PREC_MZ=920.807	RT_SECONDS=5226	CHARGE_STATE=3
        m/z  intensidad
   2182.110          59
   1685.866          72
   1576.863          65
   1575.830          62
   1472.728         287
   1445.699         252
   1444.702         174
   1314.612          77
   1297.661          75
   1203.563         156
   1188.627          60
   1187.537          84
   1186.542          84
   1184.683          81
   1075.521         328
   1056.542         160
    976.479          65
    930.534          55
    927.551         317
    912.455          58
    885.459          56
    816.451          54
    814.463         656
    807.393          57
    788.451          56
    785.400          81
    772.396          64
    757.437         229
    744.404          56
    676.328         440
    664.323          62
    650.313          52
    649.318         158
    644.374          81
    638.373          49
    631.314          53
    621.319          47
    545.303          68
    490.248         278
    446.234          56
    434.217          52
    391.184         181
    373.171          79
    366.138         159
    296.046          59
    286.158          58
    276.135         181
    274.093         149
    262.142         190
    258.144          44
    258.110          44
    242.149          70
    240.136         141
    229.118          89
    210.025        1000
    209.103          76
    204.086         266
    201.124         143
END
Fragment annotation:
262.142 y2
373.171 y3-18
391.184 y3
446.234 b4
490.248 y4
545.303 b5
644.374 b6
676.328 y5
885.459 y7-18
976.479 b10
1075.521 y9
1186.542 y10-17
1187.537 y10-17 M+1
1188.627 b12
1203.563 y10
1314.612 y11-17
1444.702 y12
1445.699 y12 M+1
1685.866 y14
Candidate: GLFQVVSGGMVLQLQQGDQVWVEKD, probability 99%
Molecular formula: C123H194N32O38S | Calculated monoisotopic mass: 2759.3953 Da | Intensity explained: 34% | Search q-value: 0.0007 | Protein match: Complement C1q subcomponent subunit A (C1QA, P02745) | Position in protein: 196-220 | Residues whose order the peaks leave open: G1-Q4, S7-M10, L14-Q15, G17-V20, K24-D25

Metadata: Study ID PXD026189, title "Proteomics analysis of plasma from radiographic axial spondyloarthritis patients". The sample originates from Homo sapiens. Conditions of this sample: material: depleted plasma; time: baseline; treatment: none (pre-treatment); clinical group: axial spondyloarthritis, responder. Cleaved with trypsin. Source instrument: Q Exactive HF.